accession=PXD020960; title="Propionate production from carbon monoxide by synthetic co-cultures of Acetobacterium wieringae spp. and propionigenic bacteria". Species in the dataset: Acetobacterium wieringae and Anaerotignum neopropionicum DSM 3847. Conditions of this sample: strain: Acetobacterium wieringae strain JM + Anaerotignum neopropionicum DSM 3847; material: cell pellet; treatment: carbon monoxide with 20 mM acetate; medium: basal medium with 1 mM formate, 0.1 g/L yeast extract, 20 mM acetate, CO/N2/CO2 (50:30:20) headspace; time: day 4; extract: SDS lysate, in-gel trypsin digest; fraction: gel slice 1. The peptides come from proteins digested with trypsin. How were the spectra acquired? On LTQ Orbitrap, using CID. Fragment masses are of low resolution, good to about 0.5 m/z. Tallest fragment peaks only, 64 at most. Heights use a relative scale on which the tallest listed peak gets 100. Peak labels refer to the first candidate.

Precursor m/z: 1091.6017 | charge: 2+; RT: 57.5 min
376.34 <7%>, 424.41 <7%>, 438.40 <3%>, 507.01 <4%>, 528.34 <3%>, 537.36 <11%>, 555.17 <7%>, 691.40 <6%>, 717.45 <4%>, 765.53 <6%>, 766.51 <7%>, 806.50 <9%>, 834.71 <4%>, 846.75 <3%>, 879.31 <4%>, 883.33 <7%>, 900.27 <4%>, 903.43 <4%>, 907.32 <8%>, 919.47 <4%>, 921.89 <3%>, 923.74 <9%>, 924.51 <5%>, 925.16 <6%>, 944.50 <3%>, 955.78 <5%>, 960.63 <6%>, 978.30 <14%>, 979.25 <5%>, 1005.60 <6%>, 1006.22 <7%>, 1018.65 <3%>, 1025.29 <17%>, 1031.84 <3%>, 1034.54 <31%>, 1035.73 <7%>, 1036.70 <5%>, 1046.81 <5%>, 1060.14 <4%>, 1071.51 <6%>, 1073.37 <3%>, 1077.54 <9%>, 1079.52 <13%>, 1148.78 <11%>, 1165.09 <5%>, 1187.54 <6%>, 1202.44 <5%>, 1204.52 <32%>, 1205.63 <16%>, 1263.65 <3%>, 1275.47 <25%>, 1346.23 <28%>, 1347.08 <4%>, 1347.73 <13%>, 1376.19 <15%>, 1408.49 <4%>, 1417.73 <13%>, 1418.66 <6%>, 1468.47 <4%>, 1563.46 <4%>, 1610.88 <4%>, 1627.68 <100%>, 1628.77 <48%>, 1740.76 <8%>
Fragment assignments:
  507.01 y5
  537.36 b6-H2O
  555.17 b6
  691.40 y7
  765.53 b8
  806.50 y8
  879.31 a10
  907.32 b10
  919.47 y9
  960.63 b11-H2O
  978.30 b11
  979.25 b11 13C
  1005.60 y21++
  1034.54 y10
  1035.73 y10 13C
  1148.78 b13
  1187.54 y12-NH3
  1204.52 y12
  1205.63 y12 13C
  1263.65 b14
  1275.47 y13
  1346.23 y14
  1347.08 y14 13C
  1417.73 y15
  1418.66 y15 13C
  1627.68 y17
  1628.77 y17 13C
  1740.76 y18
Best candidate: TAVGLLPIAAAGIDIDALMDGGK, secure, 99%
Modifications: none
Chemical formula: C96H164N24O31S
Calculated mass: 2181.1715 Da
Precursor mass error: +7.9 ppm
Intensity explained: 67%
Cleavages seen: 12 of 22
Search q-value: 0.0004
Order not fixed by the main ion series: T1-A2, V3-L5, P7-I8, G12-I13, A17-L18, M19-K23